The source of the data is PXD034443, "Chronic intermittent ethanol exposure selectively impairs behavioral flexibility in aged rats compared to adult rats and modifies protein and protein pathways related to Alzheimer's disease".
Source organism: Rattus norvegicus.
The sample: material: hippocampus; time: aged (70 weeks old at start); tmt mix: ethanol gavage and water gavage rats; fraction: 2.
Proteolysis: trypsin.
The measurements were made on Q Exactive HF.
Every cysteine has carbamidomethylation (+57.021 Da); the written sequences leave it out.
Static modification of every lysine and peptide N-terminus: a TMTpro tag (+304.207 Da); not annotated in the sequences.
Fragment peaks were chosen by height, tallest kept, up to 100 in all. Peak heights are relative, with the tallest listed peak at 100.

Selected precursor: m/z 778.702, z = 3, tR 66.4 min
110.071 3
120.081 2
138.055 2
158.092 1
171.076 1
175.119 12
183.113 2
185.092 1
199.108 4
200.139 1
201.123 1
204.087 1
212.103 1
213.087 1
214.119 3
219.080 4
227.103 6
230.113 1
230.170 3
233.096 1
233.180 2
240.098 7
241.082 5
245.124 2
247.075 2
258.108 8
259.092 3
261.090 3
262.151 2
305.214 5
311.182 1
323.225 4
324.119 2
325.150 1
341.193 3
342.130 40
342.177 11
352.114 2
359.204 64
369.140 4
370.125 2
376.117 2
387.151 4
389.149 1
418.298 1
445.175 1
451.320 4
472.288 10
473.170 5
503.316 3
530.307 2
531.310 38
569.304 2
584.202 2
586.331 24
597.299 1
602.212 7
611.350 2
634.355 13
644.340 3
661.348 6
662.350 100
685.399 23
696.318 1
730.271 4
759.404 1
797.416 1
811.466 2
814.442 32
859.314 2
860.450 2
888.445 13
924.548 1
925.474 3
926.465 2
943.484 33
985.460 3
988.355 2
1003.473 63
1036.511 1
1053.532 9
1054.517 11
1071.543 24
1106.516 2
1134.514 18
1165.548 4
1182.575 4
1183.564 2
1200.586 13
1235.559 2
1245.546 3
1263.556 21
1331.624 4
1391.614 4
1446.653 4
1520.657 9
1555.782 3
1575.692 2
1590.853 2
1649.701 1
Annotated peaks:
| m/z | ion |
|---|---|
| 158.09 | y(1)-NH3 |
| 175.12 | y(1) |
| 185.09 | internal-PS |
| 199.11 | internal-PE-CO |
| 214.12 | internal-VN |
| 219.08 | internal-DM-CO |
| 227.10 | internal-PE |
| 230.11 | internal-EQ-CO |
| 233.10 | internal-EM-CO |
| 240.10 | internal-EQ-H2O |
| 241.08 | internal-EE-H2O |
| 245.12 | y(2)-NH3 |
| 247.08 | internal-DM |
| 258.11 | internal-EQ |
| 259.09 | internal-EE |
| 261.09 | internal-EM |
| 262.15 | y(2) |
| 305.21 | cleaved tag |
| 324.12 | internal-PED-H2O |
| 341.19 | y(3)-H2O |
| 342.13 | internal-PED |
| 342.18 | y(3)-NH3 |
| 359.20 | y(3) |
| 369.14 | internal-EQE-H2O |
| 376.12 | internal-EDM |
| 387.15 | internal-EQE |
| 389.15 | internal-MEQ |
| 472.29 | y(4) |
| 473.17 | internal-MPED |
| 503.32 | a(2) |
| 531.31 | b(2) |
| 569.30 | y(5)-NH3 |
| 586.33 | y(5) |
| 602.21 | internal-PEDME |
| 634.36 | a(3) |
| 644.34 | b(3)-H2O |
| 662.35 | b(3) |
| 685.40 | y(6) |
| 730.27 | internal-PEDMEQ |
| 759.40 | b(4) |
| 797.42 | y(7)-NH3 |
| 814.44 | y(7) |
| 860.45 | a(5) |
| 888.45 | b(5) |
| 925.47 | y(8)-H2O |
| 926.47 | y(8)-NH3 |
| 943.48 | y(8) |
| 985.46 | b(6)-H2O |
| 1003.47 | b(6) |
| 1053.53 | y(9)-H2O |
| 1054.52 | y(9)-NH3 |
| 1071.54 | y(9) |
| 1106.52 | a(7) |
| 1134.51 | b(7) |
| 1182.58 | y(10)-H2O |
| 1183.56 | y(10)-NH3 |
| 1200.59 | y(10) |
| 1235.56 | a(8) |
| 1245.55 | b(8)-H2O |
| 1263.56 | b(8) |
| 1331.62 | y(11) |
| 1391.61 | b(9) |
| 1446.65 | y(12) |
| 1520.66 | b(10) |
| 1575.69 | y(13) |
| 1649.70 | b(11) |
Shortlist: {"PEMPEDMEQEEVNIPSR": "secure"}
Calculated mass: 2333.0840 Da
Intensity explained: 91%
From protein: Methionine adenosyltransferase 2 subunit beta (rCG_33311, A6HDK3)
Neutral mass: 2333.084 Da